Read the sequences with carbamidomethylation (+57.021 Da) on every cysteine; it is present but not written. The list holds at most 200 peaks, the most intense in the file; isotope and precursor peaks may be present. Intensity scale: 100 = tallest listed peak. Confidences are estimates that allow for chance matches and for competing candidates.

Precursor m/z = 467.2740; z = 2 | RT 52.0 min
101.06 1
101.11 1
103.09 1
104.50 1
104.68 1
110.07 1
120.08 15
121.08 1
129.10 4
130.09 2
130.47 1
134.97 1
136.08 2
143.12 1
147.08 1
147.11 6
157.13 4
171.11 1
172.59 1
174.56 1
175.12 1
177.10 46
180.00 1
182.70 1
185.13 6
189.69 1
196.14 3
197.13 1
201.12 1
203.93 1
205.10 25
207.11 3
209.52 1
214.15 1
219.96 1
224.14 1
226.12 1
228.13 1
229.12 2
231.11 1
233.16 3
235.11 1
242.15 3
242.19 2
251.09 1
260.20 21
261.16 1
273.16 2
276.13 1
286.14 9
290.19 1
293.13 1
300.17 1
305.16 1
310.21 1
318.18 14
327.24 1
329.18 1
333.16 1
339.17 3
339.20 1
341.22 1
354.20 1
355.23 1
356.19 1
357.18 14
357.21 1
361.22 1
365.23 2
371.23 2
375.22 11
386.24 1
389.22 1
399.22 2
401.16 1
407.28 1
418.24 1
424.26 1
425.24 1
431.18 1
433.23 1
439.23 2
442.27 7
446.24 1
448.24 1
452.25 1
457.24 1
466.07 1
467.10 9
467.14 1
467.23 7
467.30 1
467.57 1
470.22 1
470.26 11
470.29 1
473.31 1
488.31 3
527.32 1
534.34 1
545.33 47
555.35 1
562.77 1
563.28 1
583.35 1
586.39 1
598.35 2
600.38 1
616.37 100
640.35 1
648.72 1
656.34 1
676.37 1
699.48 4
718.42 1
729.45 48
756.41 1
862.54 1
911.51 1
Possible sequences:
  GFIAGIDLK: firm
Chemical formula: C44H72N10O12 | Share of listed intensity explained: 81% | Bond coverage: 7 of 8 | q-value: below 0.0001 | Taxon: Homo sapiens | Order not shown by the fragments: G1-F2
Interpreted peaks:
y6: 616.37
y7: 729.45
y5: 545.33
a2: 177.10
b2: 205.10
y2: 260.20
imm F: 120.08
int AGID: 357.18
b3: 318.18
y3: 375.22
int GID: 286.14
int IA: 185.13
y1: 147.11
int IA-CO: 157.13
y1-H2O: 129.10
int IAG: 242.15
y4: 488.31
int FI-CO: 233.16
y6-H2O: 598.35
y7(2+): 365.23
y2-H2O: 242.19
int ID: 229.12
int GIDL: 399.22
y1-NH3: 130.09
b4: 389.22
int FI: 261.16
int ID-CO: 201.12
int GI: 171.11
y3-H2O: 357.21
a4: 361.22
int GI-CO: 143.12
a3: 290.19
y5-H2O: 527.32
b3-H2O: 300.17
b5: 446.24
b7-H2O: 656.34
a5: 418.24
y4-H2O: 470.29
int IAGI: 355.23
imm F 13C: 121.08
imm K: 101.11

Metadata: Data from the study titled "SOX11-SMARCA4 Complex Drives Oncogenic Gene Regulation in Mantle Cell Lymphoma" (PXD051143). The sample derives from Homo sapiens. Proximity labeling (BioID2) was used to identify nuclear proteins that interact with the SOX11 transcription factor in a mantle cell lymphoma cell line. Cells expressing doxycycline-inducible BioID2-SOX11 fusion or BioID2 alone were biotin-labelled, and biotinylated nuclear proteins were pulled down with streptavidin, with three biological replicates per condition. Recorded for this sample: strain: JVM2; material: nuclear protein extract; genotype: BioID2 only (control); treatment: doxycycline 0.1 ug/mL and biotin 50 uM; time: 24 h; extract: streptavidin pull-down of biotinylated proteins. The digesting enzyme was trypsin. MS instrument: Orbitrap Fusion Lumos | fragmentation: HCD.